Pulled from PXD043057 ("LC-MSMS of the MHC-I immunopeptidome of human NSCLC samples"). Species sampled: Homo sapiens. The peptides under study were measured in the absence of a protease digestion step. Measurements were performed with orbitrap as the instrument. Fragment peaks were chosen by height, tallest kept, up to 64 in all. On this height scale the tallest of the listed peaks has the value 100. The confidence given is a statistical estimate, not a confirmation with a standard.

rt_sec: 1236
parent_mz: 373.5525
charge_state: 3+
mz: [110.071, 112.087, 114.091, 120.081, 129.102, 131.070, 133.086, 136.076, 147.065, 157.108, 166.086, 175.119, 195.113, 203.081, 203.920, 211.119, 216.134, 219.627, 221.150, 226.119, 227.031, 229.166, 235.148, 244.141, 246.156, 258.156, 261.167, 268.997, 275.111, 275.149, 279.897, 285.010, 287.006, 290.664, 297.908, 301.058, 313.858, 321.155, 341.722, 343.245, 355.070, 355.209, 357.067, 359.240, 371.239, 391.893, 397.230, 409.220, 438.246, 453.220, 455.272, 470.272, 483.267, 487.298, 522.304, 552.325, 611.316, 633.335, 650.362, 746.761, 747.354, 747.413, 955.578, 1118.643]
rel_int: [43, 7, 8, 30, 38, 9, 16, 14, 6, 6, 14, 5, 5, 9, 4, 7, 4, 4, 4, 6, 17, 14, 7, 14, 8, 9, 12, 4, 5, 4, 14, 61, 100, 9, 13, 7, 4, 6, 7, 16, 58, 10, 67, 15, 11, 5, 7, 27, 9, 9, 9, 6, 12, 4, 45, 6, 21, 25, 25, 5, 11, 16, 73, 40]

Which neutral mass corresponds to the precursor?
The value is 1117.636 Da, the product of (m/z − 1.00728) and 3.

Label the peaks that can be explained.
409.220  y3 +ARY
522.304  y4 +L
650.362  y5 +Q
747.413  y6 +P
244.141  b2 +RS
235.148  b4(2+) +KP
321.155  y2-NH3
633.335  y5-NH3
355.209  b3-NH3
290.664  b5-NH3(2+)
1118.643  precursor
112.087  imm. R-NH3
136.076  imm. Y

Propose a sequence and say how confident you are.
RSKPQLARY
Match confidence: secure
Not ruled out: n/a

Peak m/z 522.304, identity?
The annotation at m/z 522.304 is y4, which stands for the last 4 residues (LARY), charge 1+.

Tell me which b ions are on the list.
b2 and b4.